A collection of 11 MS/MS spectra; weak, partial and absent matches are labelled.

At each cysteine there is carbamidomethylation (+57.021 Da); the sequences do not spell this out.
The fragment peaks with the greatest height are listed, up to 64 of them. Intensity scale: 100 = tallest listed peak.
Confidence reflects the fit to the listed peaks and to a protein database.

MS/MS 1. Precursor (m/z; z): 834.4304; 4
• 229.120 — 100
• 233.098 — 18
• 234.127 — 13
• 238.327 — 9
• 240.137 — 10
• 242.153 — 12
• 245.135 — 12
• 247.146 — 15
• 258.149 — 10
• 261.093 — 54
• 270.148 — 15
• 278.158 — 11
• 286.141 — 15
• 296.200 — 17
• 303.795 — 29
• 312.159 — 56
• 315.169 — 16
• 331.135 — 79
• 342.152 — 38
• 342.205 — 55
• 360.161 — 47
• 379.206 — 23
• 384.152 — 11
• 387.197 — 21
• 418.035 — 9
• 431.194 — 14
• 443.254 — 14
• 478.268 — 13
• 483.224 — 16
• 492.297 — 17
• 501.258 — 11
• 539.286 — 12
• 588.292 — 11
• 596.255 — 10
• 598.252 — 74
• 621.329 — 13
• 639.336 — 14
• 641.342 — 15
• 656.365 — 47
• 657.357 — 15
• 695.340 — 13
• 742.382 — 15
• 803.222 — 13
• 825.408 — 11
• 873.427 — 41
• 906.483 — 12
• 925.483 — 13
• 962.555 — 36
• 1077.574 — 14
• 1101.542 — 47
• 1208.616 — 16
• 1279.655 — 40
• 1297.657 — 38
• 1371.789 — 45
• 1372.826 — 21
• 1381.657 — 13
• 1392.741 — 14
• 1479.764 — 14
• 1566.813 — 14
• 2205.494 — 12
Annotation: nothing assigned
Match: unknown

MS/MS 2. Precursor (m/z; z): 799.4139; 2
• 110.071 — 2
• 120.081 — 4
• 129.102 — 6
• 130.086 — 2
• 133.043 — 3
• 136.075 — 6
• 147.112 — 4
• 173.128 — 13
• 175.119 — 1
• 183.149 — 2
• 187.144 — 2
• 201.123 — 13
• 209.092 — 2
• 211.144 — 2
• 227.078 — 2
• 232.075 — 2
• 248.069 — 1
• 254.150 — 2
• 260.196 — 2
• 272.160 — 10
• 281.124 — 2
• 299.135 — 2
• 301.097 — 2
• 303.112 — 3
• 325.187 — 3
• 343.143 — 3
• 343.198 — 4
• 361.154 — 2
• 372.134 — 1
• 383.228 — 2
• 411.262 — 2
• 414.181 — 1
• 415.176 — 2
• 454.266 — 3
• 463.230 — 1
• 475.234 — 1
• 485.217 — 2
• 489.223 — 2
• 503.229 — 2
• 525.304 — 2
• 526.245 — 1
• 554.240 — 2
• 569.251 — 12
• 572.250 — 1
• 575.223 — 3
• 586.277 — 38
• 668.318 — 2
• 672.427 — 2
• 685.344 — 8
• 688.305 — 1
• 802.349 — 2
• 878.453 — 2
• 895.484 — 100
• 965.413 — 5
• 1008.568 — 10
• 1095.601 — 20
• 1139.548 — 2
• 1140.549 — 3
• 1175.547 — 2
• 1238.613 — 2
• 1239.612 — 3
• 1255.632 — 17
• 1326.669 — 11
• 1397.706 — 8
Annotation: nothing assigned
Match: no confident match

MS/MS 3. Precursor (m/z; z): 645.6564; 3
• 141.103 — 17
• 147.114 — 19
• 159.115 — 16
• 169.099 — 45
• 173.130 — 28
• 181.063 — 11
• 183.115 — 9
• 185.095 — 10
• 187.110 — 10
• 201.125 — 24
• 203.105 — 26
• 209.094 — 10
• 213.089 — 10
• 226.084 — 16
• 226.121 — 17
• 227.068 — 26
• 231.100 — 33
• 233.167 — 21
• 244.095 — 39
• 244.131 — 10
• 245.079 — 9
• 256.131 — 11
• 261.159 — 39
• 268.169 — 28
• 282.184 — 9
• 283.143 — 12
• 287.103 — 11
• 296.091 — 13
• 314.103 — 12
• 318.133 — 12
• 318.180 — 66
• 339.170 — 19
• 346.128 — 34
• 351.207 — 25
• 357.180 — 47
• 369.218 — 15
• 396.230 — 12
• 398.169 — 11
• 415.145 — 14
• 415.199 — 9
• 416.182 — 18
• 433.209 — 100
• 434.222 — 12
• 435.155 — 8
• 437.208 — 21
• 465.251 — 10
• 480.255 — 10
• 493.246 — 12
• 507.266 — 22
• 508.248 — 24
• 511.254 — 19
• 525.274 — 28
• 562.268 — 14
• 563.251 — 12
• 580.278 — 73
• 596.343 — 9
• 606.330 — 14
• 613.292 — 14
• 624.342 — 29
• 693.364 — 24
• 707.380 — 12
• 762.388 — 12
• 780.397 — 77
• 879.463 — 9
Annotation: {"147.11": "y1 +K", "261.16": "y2 +N", "318.18": "y3 +G", "433.21": "y4 +N[Deamidated]", "580.28": "y5 +F", "693.36": "y6 +L", "780.40": "y7 +S", "879.46": "y8 +V", "244.10": "b2 +QD", "357.18": "b3 +L", "525.27": "b5 +PA", "624.34": "b6 +V", "244.13": "y2-NH3", "415.20": "y4-H2O", "416.18": "y4-NH3", "563.25": "y5-NH3", "762.39": "y7-H2O", "226.08": "b2-H2O", "227.07": "b2-NH3", "339.17": "b3-H2O", "437.21": "b4-NH3", "507.27": "b5-H2O", "508.25": "b5-NH3", "606.33": "b6-H2O", "707.38": "b7-H2O", "596.34": "a6", "141.10": "internal PA-CO", "159.12": "internal SV-CO", "169.10": "internal PA", "173.13": "internal VT-CO", "183.12": "internal VT-H2O", "187.11": "internal SV", "201.13": "internal VT", "203.11": "internal TE-CO", "213.09": "internal TE-H2O", "231.10": "internal TE", "245.08": "internal ED", "268.17": "internal PAV", "282.18": "internal LPA", "287.10": "internal N[Deamidated]GN", "346.13": "internal TED", "369.22": "internal PAVT", "613.29": "internal PAVTED"}
Match: QDLPAVTEDSVSLFN[Deamidated]GNK (prob. 98%)

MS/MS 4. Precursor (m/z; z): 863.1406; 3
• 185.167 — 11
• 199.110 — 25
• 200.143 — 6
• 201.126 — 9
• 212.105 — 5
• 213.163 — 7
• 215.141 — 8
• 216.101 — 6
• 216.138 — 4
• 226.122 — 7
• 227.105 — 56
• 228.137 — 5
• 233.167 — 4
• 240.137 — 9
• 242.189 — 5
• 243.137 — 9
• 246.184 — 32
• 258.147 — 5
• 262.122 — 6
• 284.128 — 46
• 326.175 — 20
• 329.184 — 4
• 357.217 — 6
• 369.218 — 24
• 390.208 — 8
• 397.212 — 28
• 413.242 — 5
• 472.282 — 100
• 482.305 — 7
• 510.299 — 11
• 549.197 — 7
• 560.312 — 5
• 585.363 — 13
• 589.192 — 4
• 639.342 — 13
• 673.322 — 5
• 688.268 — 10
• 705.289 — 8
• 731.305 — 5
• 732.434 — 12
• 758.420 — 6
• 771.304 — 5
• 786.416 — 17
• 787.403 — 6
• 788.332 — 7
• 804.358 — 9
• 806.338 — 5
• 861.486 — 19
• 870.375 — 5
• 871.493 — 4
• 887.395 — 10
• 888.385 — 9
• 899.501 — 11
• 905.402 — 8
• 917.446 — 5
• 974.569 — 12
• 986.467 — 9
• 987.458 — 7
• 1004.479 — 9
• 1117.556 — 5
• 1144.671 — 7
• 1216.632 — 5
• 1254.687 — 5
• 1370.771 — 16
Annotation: nothing assigned
Match: no confident match

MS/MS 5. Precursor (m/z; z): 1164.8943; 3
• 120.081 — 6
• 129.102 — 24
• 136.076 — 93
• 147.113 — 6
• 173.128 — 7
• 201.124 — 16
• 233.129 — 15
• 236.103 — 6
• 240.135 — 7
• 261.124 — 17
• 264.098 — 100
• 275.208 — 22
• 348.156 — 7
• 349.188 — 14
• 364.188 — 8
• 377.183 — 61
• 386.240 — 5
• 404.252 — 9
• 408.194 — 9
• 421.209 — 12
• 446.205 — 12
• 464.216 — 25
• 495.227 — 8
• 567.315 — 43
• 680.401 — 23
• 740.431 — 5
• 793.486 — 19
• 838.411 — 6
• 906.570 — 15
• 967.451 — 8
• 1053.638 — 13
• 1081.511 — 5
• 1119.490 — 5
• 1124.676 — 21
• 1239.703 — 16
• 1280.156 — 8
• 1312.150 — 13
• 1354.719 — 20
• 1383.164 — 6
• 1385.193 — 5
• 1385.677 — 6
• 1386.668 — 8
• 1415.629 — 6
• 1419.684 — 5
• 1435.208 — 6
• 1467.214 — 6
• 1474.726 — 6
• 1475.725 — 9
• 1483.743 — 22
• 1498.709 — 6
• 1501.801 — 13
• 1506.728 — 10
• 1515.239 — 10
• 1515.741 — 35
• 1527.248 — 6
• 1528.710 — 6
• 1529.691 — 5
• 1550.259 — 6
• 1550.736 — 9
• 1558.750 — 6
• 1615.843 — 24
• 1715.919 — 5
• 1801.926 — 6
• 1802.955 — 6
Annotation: {"147.11": "y1 +K", "275.21": "y2 +K", "404.25": "y3 +E", "567.32": "y4 +Y", "680.40": "y5 +I", "793.49": "y6 +L", "906.57": "y7 +I", "1053.64": "y8 +F", "1124.68": "y9 +A", "1239.70": "y10 +D", "1354.72": "y11 +D", "1501.80": "y12 +F", "1615.84": "y13 +N", "1312.15": "y22^2+", "1385.68": "y23^2+ +F", "1467.21": "y24^2+ +Y", "1515.74": "y25^2+ +P", "129.10": "y1-H2O", "386.24": "y3-H2O", "1280.16": "y22-CH4SO^2+", "1435.21": "y24-CH4SO^2+", "1483.74": "y25-CH4SO^2+", "1506.73": "y25-H2O^2+", "1550.74": "y26-NH3^2+", "173.13": "internal LS-CO", "201.12": "internal LS", "233.13": "internal PY-CO", "261.12": "internal PY", "348.16": "internal SPY", "364.19": "internal YLS", "408.19": "internal PYF", "421.21": "internal YEK", "495.23": "internal SPYF", "120.08": "F immonium", "136.08": "Y immonium"}
Match: [Acetyl]-GYLSPYFSTN[Deamidated]KENM[Oxidation]SVNFDDAFILIYEKK (prob. 50%); [Acetyl]-GYLSPYFSTNKEN[Deamidated]M[Oxidation]SVNFDDAFILIYEKK (prob. 35%); [Acetyl]-GYLSPYFSTNKENM[Oxidation]SVN[Deamidated]FDDAFILIYEKK (prob. 5%); [Acetyl]-GYLSPYFSTNKENM[Oxidation]SVNFDDAFILIYEKK as its M+1 isotope (prob. 5%)

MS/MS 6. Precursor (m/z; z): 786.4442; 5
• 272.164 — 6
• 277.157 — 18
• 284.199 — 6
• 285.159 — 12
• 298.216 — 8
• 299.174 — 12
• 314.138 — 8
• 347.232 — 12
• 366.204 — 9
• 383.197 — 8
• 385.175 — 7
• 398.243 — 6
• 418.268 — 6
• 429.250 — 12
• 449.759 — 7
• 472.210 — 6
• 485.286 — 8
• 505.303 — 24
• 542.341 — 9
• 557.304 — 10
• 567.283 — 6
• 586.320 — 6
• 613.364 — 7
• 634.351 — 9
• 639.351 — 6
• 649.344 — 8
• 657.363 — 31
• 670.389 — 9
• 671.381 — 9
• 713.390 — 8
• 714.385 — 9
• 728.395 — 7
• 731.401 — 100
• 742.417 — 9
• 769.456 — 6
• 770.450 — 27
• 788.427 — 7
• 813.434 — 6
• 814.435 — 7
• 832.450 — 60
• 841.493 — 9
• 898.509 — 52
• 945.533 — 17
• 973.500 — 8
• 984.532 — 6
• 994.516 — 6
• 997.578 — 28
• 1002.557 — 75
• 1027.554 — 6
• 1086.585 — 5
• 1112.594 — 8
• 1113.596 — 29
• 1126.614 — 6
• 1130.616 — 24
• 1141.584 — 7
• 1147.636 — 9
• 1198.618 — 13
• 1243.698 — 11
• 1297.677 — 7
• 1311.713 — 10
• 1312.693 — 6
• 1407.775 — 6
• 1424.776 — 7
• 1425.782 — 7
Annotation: nothing assigned
Match: unknown

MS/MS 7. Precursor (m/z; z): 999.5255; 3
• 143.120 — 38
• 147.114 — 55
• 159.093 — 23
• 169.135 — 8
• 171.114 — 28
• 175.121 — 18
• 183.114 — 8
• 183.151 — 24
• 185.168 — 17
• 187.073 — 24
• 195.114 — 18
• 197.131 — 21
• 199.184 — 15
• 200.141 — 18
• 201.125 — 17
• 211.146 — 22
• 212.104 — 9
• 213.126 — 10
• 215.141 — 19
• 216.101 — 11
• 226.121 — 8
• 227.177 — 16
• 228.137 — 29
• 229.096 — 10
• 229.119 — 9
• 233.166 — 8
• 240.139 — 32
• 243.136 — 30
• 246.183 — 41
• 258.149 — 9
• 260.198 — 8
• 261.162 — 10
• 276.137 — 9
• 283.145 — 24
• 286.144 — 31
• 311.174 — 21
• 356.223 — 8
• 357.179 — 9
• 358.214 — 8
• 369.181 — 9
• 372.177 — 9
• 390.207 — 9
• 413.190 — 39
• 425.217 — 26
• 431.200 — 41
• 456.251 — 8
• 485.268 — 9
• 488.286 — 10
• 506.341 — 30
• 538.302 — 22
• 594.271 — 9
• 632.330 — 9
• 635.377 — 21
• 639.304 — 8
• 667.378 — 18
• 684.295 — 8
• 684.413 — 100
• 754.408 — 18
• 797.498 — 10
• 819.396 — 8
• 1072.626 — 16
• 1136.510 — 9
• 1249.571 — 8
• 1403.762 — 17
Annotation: nothing assigned
Match: no peptide assigned

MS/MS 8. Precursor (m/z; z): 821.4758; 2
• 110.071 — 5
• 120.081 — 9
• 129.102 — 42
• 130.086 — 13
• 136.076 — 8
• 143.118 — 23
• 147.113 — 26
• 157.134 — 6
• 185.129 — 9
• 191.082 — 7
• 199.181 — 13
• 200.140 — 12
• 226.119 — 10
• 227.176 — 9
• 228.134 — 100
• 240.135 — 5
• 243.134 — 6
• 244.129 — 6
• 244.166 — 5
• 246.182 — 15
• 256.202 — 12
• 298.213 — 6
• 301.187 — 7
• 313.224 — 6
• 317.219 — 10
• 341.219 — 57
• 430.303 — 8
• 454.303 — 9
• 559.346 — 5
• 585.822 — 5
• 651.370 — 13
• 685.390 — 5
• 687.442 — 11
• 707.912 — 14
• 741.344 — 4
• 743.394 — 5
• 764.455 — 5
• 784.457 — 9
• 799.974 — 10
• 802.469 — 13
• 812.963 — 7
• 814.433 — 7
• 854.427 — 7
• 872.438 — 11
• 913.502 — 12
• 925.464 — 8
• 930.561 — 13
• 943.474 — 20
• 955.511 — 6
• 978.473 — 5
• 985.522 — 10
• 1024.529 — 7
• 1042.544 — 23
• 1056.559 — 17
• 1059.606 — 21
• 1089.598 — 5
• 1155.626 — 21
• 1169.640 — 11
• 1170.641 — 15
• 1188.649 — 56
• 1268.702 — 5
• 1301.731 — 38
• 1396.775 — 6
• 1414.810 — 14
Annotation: {"147.11": "y1 +K", "246.18": "y2 +V", "317.22": "y3 +A", "430.30": "y4 +L", "559.35": "y5 +E", "687.44": "y6 +K", "802.47": "y7 +D", "930.56": "y8 +K", "1059.61": "y9 +E", "1188.65": "y10 +E", "1301.73": "y11 +I", "651.37": "y11^2+", "1414.81": "y12 +L", "707.91": "y12^2+", "764.46": "y13^2+ +I", "129.10": "y1-H2O", "130.09": "y1-NH3", "784.46": "y7-H2O", "1170.64": "y10-H2O", "585.82": "y10-H2O^2+"}
Match: [Acetyl]-AILIEEKDKELAVK as its M+1 isotope (prob. 99%)

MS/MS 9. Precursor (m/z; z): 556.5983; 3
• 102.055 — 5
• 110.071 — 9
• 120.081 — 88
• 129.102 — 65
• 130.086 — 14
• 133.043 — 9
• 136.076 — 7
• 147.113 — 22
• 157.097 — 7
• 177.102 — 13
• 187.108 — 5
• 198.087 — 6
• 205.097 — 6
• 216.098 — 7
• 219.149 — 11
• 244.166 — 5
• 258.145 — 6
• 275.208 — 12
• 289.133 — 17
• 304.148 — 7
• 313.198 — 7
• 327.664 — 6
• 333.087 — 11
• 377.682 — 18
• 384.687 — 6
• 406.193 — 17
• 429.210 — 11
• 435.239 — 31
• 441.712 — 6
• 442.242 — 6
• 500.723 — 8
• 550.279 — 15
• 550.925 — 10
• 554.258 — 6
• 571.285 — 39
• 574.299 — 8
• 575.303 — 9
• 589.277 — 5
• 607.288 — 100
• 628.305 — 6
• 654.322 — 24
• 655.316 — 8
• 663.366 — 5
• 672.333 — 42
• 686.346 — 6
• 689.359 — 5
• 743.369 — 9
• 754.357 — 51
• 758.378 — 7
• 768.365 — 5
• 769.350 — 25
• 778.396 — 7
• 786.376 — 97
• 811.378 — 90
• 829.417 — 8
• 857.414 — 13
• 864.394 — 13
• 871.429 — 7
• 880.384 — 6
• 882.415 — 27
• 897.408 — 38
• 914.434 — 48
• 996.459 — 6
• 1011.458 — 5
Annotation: {"147.11": "y1 +K", "275.21": "y2 +K", "435.24": "y3 +C", "607.29": "y5 +GD", "304.15": "y5^2+", "754.36": "y6 +F", "377.68": "y6^2+", "811.38": "y7 +G", "406.19": "y7^2+", "882.42": "y8 +A", "441.71": "y8^2+", "129.10": "y1-H2O", "130.09": "y1-NH3", "589.28": "y5-H2O", "550.93": "p-NH3^3+", "177.10": "internal GF-CO", "205.10": "internal GF", "289.13": "internal CK", "333.09": "internal GDC", "102.06": "E immonium", "120.08": "F immonium", "133.04": "C(cam) immonium"}
Match: [Acetyl]-LREETN[Deamidated]AGFGDCKK (prob. 90%)

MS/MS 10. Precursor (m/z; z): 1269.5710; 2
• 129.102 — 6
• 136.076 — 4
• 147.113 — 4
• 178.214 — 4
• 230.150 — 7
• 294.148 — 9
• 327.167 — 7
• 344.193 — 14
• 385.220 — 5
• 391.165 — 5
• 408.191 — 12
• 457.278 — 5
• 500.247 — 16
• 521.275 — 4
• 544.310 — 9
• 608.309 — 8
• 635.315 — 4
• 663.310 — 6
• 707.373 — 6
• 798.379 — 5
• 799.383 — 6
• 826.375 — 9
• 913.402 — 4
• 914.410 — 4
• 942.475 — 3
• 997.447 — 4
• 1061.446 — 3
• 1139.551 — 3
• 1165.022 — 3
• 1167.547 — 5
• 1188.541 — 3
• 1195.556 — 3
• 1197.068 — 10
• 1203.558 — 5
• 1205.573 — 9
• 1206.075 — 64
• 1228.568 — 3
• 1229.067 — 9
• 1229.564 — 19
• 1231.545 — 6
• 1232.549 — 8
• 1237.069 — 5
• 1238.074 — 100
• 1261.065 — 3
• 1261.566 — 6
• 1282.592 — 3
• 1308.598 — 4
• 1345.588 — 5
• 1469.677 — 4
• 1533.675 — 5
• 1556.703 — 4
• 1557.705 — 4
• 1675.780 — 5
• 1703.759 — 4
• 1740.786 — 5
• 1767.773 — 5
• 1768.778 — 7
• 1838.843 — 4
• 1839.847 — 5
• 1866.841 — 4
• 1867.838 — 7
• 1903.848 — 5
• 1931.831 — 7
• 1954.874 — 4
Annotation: {"147.11": "y1 +K", "294.15": "y2 +M[Oxidation]", "408.19": "y3 +N", "521.28": "y4 +L", "608.31": "y5 +S", "385.22": "b3 +LRD", "500.25": "b4 +D", "663.31": "b5 +Y", "826.38": "b6 +Y", "913.40": "b7 +S", "129.10": "y1-H2O", "230.15": "y2-CH4SO", "344.19": "y3-CH4SO", "391.17": "y3-NH3", "457.28": "y4-CH4SO", "544.31": "y5-CH4SO", "707.37": "y6-CH4SO", "1556.70": "b14-CH4SO", "1703.76": "b15-CH4SO", "1866.84": "b16-CH4SO", "635.32": "a5", "798.38": "a6", "136.08": "Y immonium", "914.41": "b7 M+1", "1557.71": "b14-CH4SO M+1", "1867.84": "b16-CH4SO M+1"}
Match: LRDDYYSM[Oxidation]GIN[Deamidated]STSFYSLNM[Oxidation]K (prob. 85%)

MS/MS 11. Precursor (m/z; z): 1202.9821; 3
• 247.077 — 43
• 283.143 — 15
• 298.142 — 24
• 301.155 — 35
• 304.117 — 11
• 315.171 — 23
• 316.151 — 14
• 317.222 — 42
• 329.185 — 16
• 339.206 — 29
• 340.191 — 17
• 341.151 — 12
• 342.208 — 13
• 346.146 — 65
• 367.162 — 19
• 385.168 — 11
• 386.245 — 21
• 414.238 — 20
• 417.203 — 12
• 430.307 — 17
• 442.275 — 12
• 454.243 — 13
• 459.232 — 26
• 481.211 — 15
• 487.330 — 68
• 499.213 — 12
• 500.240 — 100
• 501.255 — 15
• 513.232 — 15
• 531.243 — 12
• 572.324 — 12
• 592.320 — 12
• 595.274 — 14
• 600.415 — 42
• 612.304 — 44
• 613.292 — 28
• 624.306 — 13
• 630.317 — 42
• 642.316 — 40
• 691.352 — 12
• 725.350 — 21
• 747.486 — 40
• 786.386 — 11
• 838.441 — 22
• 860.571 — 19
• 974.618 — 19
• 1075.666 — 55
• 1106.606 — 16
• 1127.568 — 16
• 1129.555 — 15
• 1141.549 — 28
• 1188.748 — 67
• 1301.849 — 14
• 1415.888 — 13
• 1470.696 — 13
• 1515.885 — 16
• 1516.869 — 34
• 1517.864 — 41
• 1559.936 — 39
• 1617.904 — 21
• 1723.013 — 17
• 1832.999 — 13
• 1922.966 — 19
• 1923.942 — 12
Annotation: {"317.22": "y3 +AVK", "430.31": "y4 +L", "487.33": "y5 +G", "600.42": "y6 +L", "747.49": "y7 +F", "860.57": "y8 +L", "974.62": "y9 +N", "1075.67": "y10 +T", "1188.75": "y11 +I", "1301.85": "y12 +I", "1415.89": "y13 +N", "1559.94": "y15 +GS", "1723.01": "y16 +Y", "301.16": "b3 +VSN", "414.24": "b4 +L", "630.32": "b6 +SE", "1129.56": "b11", "283.14": "b3-H2O", "612.30": "b6-H2O", "613.29": "b6-NH3", "386.25": "a4", "298.14": "internal SLD-H2O", "304.12": "internal STD", "315.17": "internal SNL", "316.15": "internal SLD", "329.19": "internal QLS", "339.21": "internal PQL", "341.15": "internal DPQ", "417.20": "internal LSTD", "442.28": "internal NIIT", "500.24": "internal PSSLD", "642.32": "internal PQLSTD"}
Match: VSNLSEPSSLDPQLSTDLYGSNIITNLFLGLAVK as its M+1 isotope (prob. 85%); VSNLSEPSSLDPQ[Deamidated]LSTDLYGSNIITNLFLGLAVK (prob. 5%)

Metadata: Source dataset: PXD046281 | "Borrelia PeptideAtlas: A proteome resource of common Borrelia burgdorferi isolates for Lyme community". Organism of origin: Borreliella burgdorferi.